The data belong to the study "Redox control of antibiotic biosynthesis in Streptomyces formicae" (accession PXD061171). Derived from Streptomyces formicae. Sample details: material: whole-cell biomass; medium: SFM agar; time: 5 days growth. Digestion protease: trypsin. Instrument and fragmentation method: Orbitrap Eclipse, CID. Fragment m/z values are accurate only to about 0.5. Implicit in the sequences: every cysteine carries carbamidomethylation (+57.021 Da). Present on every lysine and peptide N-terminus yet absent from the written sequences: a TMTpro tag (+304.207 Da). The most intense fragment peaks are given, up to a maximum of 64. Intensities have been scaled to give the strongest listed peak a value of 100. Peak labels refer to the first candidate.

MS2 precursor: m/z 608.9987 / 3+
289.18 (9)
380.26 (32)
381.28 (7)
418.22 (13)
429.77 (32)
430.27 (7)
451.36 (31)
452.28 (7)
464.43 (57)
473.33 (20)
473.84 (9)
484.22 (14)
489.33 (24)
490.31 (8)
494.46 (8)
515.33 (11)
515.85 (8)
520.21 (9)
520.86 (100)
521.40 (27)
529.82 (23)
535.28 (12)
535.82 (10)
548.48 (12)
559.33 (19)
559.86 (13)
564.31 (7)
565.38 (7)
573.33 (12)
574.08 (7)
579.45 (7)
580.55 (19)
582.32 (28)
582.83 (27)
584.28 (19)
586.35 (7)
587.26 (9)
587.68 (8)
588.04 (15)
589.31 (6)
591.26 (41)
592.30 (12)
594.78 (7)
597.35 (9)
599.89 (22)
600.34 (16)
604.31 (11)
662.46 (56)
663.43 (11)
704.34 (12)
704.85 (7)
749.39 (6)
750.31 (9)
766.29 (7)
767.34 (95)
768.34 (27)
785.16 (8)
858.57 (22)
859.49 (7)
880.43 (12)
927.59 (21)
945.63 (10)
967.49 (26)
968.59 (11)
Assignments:
ion	m/z
y1	451.36
y4	766.29
y9²⁺	582.32
y11²⁺	704.34
b1	418.22
b3	662.46
b8-H2O²⁺	521.40
y1 iso1	452.28
b3 iso1	663.43
Best match: IEDSPAAAAEDK - very likely
Molecular formula: C66[13C]14H131N15[15N]4O28 | Mass error: -1.1 ppm | Share of listed intensity explained: 16% | Organism: Streptomyces formicae | Order not shown by the fragments: E2-D3, S4-A8, A9-D11